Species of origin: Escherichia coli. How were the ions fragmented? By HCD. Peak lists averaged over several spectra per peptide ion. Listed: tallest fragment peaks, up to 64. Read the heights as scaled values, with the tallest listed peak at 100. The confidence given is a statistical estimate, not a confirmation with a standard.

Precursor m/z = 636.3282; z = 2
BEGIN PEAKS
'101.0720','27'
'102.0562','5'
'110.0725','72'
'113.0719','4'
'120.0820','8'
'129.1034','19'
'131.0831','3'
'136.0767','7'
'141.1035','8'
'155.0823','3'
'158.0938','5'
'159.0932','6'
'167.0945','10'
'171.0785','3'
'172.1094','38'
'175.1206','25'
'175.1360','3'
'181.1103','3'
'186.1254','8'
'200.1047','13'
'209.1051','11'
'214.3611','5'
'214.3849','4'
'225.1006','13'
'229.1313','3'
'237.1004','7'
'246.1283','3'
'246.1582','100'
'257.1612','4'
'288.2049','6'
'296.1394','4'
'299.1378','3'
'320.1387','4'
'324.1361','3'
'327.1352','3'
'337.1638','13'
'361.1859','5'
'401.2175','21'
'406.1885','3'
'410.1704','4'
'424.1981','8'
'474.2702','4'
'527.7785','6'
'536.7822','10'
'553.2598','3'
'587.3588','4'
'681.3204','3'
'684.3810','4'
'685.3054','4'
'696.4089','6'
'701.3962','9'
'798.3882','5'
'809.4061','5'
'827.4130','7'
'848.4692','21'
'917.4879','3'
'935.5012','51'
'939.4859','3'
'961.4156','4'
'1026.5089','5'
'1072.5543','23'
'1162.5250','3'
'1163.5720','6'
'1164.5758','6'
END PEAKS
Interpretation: [Carbamidomethyl]-AAHSFNLLDAR (99%)
Calculated monoisotopic mass: 1270.6418 Da
Intensity explained: 73%
Protein's organism: Escherichia coli
Order taken from the database: A1-A2
Identified fragments:
- y1, 175.12
- y2, 246.16
- y3, 361.19
- y4, 474.27
- y5, 587.36
- y6, 701.40
- y7, 848.47
- y8, 935.50
- y9, 1072.55
- y9^2+, 536.78
- b2, 200.10
- b3, 337.16
- b4, 424.20
- b6, 685.31
- b7, 798.39
- b9, 1026.51
- y1-NH3, 158.09
- y2-NH3, 229.13
- y6-NH3, 684.38
- y8-H2O, 917.49
- y9-H2O^2+, 527.78
- b4-H2O, 406.19
- b5-H2O, 553.26
- a1, 101.07
- a2, 172.11
- int(AH-CO), 181.11
- int(AH), 209.11
- int(HS), 225.10
- int(AHS), 296.14
- Imm-H, 110.07
- Imm-F, 120.08